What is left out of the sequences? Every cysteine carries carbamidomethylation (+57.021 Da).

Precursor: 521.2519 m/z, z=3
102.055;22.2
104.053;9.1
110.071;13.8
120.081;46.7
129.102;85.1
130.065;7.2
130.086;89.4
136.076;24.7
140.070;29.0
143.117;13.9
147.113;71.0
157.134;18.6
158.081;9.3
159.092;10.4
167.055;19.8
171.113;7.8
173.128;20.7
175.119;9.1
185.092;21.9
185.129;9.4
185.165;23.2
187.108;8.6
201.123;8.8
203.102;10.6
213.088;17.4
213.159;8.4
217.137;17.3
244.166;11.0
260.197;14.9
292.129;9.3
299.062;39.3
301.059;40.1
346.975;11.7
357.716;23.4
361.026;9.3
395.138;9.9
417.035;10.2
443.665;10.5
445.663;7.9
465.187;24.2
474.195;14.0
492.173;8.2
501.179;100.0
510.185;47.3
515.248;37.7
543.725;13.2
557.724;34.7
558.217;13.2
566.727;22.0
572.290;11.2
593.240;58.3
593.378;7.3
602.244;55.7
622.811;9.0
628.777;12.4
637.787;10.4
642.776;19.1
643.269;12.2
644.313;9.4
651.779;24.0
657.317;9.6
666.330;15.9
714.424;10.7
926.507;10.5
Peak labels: a1 at 102.055, y1-18 at 129.102, y1-17 at 130.086, imm Y at 136.076, y1 at 147.113, a2 at 203.102, b2-18 at 213.088, y2 at 260.197, precursor-18^3 at 515.248, y10^2 at 572.290, y11^2 at 622.811, y12^2 at 666.330
Proposed sequence: ETSTAVYNDIAVLK and a calcium ion in place of two protons (+37.947 Da), position not fixed by the fragments (uncertain)
Measured neutral mass: 1560.734 Da

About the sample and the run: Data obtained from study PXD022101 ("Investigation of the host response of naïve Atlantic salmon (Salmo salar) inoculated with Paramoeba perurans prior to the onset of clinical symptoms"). The sample was taken from Salmo salar. Sample conditions: material: blood serum. Digest: trypsin. Recorded with HCD fragmentation (instrument: Q Exactive).